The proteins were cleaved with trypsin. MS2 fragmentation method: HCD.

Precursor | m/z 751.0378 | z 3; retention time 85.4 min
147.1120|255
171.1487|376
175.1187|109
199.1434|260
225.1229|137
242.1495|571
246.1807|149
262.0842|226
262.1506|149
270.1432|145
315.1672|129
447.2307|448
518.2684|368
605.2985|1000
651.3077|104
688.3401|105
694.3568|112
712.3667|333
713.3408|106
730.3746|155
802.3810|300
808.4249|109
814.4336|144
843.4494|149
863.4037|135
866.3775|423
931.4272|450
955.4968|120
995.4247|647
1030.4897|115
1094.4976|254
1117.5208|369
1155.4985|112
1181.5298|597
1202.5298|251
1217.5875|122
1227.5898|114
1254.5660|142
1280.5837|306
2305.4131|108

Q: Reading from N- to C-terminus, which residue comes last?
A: Residue: arginine (R).

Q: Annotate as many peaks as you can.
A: y1 at 175.1187 | y2 at 262.1506 | y4 at 447.2307 | y5 at 518.2684 | y6 at 605.2985 | y8 at 866.3775 | y9 at 995.4247 | y10 at 1094.4976 | y11 at 1181.5298 | y12 at 1280.5837 | b2 at 242.1495 | b7 at 730.3746 | b8 at 843.4494 | y7-CH4SO at 688.3401 | y8-CH4SO at 802.3810 | y9-CH4SO at 931.4272 | y10-CH4SO at 1030.4897 | y11-CH4SO at 1117.5208 | b2-NH3 at 225.1229 | b7-H2O at 712.3667 | b7-NH3 at 713.3408 | int(NM[Oxidation]) at 262.0842 | int(SNI) at 315.1672

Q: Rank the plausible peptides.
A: LQSTVSNIQVSVENM[Oxidation]SAANSR 99%

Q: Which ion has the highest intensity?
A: The ion y6 accounts for m/z 605.2985: the last 6 residues (SAANSR), charge 1+.